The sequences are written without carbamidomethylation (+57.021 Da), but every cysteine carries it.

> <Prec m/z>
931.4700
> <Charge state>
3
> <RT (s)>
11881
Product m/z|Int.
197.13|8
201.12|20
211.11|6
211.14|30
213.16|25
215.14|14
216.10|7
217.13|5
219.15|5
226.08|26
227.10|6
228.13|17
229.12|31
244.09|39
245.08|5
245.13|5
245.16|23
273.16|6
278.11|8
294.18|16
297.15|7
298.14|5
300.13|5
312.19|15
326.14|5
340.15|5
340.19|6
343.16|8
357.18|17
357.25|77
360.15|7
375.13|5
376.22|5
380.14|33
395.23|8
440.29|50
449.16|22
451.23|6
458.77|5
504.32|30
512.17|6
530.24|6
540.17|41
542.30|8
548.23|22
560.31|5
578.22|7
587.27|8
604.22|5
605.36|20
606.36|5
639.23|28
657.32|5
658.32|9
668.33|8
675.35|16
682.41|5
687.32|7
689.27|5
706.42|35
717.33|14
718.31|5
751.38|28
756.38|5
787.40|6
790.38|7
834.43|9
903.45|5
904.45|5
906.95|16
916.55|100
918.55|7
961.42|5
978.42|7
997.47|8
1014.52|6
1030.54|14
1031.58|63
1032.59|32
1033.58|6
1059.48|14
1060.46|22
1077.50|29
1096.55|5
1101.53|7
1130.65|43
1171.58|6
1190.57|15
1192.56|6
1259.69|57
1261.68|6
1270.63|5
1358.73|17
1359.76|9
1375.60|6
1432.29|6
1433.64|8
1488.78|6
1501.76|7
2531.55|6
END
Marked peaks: 357.25 [y_3]; 504.32 [y_4]; 605.36 [y_5]; 706.42 [y_6]; 916.55 [y_8]; 458.77 [y_8²⁺]; 1031.58 [y_9]; 1130.65 [y_10]; 1259.69 [y_11]; 1358.73 [y_12]; 213.16 [b_2]; 376.22 [b_3]; 675.35 [b_6]; 790.38 [b_7]; 1077.50 [b_10]; 1190.57 [b_11]; 1433.64 [b_13]; 294.18 [y_5-H2O²⁺]; 587.27 [b_5-NH3]; 658.32 [b_6-NH3]; 1059.48 [b_10-H2O]; 1060.46 [b_10-NH3]; 197.13 [internal IT-H2O]; 201.12 [internal EV-CO]; 211.11 [internal EV-H2O]; 211.14 [internal PI]; 215.14 [internal IT]; 216.10 [internal NE-CO]; 217.13 [internal FP-CO]; 226.08 [internal NE-H2O]; 228.13 [internal IN]; 229.12 [internal EV]; 244.09 [internal NE]; 245.13 [internal FP]; 278.11 [internal YN]; 300.13 [internal NNA]; 312.19 [internal PIT]; 343.16 [internal NEV]; 357.18 [internal EIN]; 560.31 [internal PITTF]
Best match: IVYNNADGTEINEVEVDPITTFPLK picked at isotope +1 [0.85]
Modifications: none
Chemical formula: C125H195N29O43
Theoretical neutral mass: 2790.3964 Da
Intensity explained: 59%
Protein: Collagen alpha-1(XIV) chain (COL14A1, Q05707)
Species: Homo sapiens
Measured neutral mass: 2791.388 Da (M+1 peak)

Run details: Organism: Homo sapiens. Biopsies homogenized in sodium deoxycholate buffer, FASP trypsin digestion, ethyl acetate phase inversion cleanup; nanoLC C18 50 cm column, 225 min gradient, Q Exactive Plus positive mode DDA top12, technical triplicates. Experimental condition: material: colon mucosa biopsy (sigmoid); clinical group: ulcerative colitis (non-inflamed tissue); method: nanoLC C18, Q Exactive Plus, positive DDA, label-free. For digestion, trypsin was used. These are HCD spectra.